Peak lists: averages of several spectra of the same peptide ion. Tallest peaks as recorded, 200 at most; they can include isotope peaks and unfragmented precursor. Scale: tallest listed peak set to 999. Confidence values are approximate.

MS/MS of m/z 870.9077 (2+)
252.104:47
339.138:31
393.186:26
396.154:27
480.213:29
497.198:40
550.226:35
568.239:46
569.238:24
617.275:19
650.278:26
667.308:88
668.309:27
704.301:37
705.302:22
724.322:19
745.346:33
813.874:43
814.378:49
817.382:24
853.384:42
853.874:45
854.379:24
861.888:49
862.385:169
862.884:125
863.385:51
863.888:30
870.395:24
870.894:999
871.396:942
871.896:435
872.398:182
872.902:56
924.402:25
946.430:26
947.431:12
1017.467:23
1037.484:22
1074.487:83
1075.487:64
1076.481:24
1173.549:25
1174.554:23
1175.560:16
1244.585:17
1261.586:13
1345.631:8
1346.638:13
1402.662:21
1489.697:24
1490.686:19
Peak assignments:
  393.186 y3 +MSR
  480.213 y4 +S
  617.275 y5 +H
  704.301 y6 +S
  817.382 y7 +L
  946.430 y8 +E
  1017.467 y9 +A
  1074.487 y10 +G
  1173.549 y11 +V
  1244.585 y12 +A
  1345.631 y13 +T
  1402.662 y14 +G
  1489.697 y15 +S
  745.346 y15++
  813.874 y16++ +H
  252.104 b2 +NH
  339.138 b3 +S
  396.154 b4 +G
  497.198 b5 +T
  568.239 b6 +A
  667.308 b7 +V
  724.322 b8 +G
  924.402 b10 +AE
  1037.484 b11 +L
  1261.586 b13 +SH
  550.226 b6-H2O
  650.278 b7-NH3
  861.888 prec-H2O++
  862.385 prec-NH3++
  870.894 prec++
  569.238 b6 13C
  668.309 b7 13C
  705.302 y6 13C
  814.378 y16++ 13C
  862.884 prec-NH3++ 13C
  863.385 prec-NH3++ 13C2
  863.888 prec-NH3++ 13C3
  871.396 prec++ 13C
  871.896 prec++ 13C2
  872.398 prec++ 13C3
  947.431 y8 13C
  1075.487 y10 13C
  1076.481 y10 13C2
  1174.554 y11 13C
  1175.560 y11 13C2
  1346.638 y13 13C
  1490.686 y15 13C
Top hit: NHSGTAVGAELSHSMSR (0.99)
Chemical formula: C69H113N25O26S | Intensity explained: 96% | From protein: Outer plastidial membrane protein porin (POR1, P42057) | Location: 193-209 | Organism: Zea mays | Residues whose order the peaks leave open: M15-R17

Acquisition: The sample was taken from Zea mays. Fragmented using CID.